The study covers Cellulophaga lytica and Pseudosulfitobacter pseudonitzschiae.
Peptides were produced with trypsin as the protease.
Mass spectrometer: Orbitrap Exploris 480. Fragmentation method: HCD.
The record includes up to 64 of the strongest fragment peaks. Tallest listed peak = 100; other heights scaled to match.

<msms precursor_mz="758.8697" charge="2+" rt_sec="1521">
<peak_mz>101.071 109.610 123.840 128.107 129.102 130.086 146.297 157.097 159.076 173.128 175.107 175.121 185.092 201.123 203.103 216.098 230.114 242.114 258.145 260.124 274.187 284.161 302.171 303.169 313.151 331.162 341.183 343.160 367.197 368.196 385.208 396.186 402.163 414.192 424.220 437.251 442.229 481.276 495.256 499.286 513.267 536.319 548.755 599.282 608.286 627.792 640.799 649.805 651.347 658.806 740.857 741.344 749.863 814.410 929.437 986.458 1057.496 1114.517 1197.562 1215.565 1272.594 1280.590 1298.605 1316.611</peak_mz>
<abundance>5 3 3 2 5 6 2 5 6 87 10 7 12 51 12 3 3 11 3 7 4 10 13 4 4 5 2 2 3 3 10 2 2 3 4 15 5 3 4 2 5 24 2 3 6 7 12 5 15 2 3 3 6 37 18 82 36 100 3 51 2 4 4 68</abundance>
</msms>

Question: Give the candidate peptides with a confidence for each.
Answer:
- TVTTGAGDYDVYVR: 99%

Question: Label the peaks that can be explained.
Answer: 1114.517 y10 | 173.128 a2 | 986.458 y8 | 1316.611 y12 | 1215.565 y11 | 201.123 b2 | 814.410 y6 | 1057.496 y9 | 536.319 y4 | 929.437 y7 | 437.251 y3 | 651.347 y5 | 302.171 b3 | 203.103 int. TT | 185.092 int. TT-H2O | 242.114 int. TTG-H2O | 385.208 b4-H2O | 175.107 int. TT-CO | 284.161 b3-H2O | 260.124 int. TTG | 175.121 y1 | 749.863 precursor-H2O++ | 608.286 y11++ | 159.076 int. TG | 442.229 b5-H2O | 513.267 b6-H2O | 649.805 y12-H2O++ | 331.162 int. TTGA | 274.187 y2 | 1298.605 y12-H2O | 599.282 y11-H2O++ | 230.114 int. TGA | 1197.562 y11-H2O | 548.755 y10-H2O++ | 658.806 y12++

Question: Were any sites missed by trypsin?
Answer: Missed cleavages: none.

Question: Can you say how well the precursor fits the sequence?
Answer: We calculate m/z 758.8675, so the error is +2.8 ppm.